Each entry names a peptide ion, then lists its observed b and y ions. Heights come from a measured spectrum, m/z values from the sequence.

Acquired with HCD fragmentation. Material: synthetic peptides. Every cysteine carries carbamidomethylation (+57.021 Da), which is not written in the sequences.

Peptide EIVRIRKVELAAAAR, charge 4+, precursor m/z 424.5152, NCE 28
peak 159.1002 4 [y3(2+)],
peak 175.1190 10 [y1],
peak 194.6188 10 [y4(2+)],
peak 230.1373 4 [y5(2+)],
peak 243.1339 2 [b2],
peak 246.1561 21 [y2],
peak 286.6794 1 [y6(2+)],
peak 317.1932 64 [y3],
peak 375.2364 3 [b9(3+)],
peak 384.2480 2 [b6(2+)],
peak 388.2303 100 [y4],
peak 412.9311 3 [b10(3+)],
peak 436.6101 5 [b11(3+)],
peak 448.2954 2 [b7(2+)],
peak 459.2674 35 [y5],
peak 484.9756 3 [y13(3+)],
peak 497.8297 5 [b8(2+)],
peak 522.6702 1 [y14(3+)],
peak 562.3510 26 [b9(2+)],
peak 572.3515 3 [y6],
peak 611.3875 1 [b5],
peak 618.8929 19 [b10(2+)],
peak 654.4115 32 [b11(2+)],
peak 689.9301 9 [b12(2+)]

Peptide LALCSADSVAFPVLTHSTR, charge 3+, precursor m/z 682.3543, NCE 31
peak 175.1190 4 [y1],
peak 185.1284 37 [b2],
peak 250.6324 2 [y4(2+)],
peak 276.1666 1 [y2],
peak 298.2125 10 [b3],
peak 301.1562 2 [y5(2+)],
peak 357.6983 4 [y6(2+)],
peak 363.1987 6 [y3],
peak 407.2325 2 [y7(2+)],
peak 455.7589 37 [y8(2+)],
peak 458.2432 3 [b4],
peak 500.2576 11 [y4],
peak 529.2931 12 [y9(2+)],
peak 545.2752 2 [b5],
peak 564.8116 6 [y10(2+)],
peak 601.3052 20 [y5],
peak 614.3458 2 [y11(2+)],
peak 657.8619 3 [y12(2+)],
peak 714.3893 22 [y6],
peak 731.3392 2 [b7],
peak 750.8939 4 [y14(2+)],
peak 794.4099 10 [y15(2+)],
peak 813.4577 10 [y7],
peak 818.3713 4 [b8],
peak 874.4252 8 [y16(2+)],
peak 910.5105 100 [y8],
peak 917.4397 2 [b9],
peak 930.9673 2 [y17(2+)],
peak 988.4768 3 [b10],
peak 1057.5789 24 [y9],
peak 1128.6160 26 [y10],
peak 1135.5452 1 [b11],
peak 1227.6844 5 [y11],
peak 1314.7164 4 [y12],
peak 1429.7434 2 [y13],
peak 1500.7805 1 [y14],
peak 1587.8125 1 [y15]

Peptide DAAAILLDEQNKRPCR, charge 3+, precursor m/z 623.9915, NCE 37
peak 175.1190 7 [y1],
peak 187.0713 54 [b2],
peak 258.1085 69 [b3],
peak 329.1456 38 [b4],
peak 335.1496 1 [y2],
peak 358.7029 1 [y5(2+)],
peak 415.7243 2 [y6(2+)],
peak 432.2024 18 [y3],
peak 442.2296 6 [b5],
peak 479.7536 12 [y7(2+)],
peak 544.2749 57 [y8(2+)],
peak 555.3137 1 [b6],
peak 588.3035 1 [y4],
peak 601.7884 28 [y9(2+)],
peak 658.3304 55 [y10(2+)],
peak 714.8724 100 [y11(2+)],
peak 716.3984 1 [y5],
peak 771.4145 52 [y12(2+)],
peak 806.9330 35 [y13(2+)],
peak 830.4413 1 [y6],
peak 842.4516 18 [y14(2+)],
peak 877.9702 1 [y15(2+)],
peak 958.4999 1 [y7],
peak 1202.5695 1 [y9],
peak 1315.6536 1 [y10]

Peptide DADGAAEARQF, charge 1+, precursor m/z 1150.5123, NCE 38
peak 166.0863 2 [y1],
peak 187.0713 13 [b2],
peak 294.1448 11 [y2],
peak 302.0983 8 [b3],
peak 359.1198 22 [b4],
peak 430.1569 32 [b5],
peak 450.2459 8 [y3],
peak 501.1940 17 [b6],
peak 521.2831 54 [y4],
peak 630.2366 10 [b7],
peak 650.3256 4 [y5],
peak 701.2737 3 [b8],
peak 721.3628 3 [y6],
peak 792.3999 3 [y7],
peak 849.4213 100 [y8],
peak 857.3748 10 [b9],
peak 964.4483 5 [y9],
peak 985.4333 4 [b10],
peak 1035.4854 29 [y10]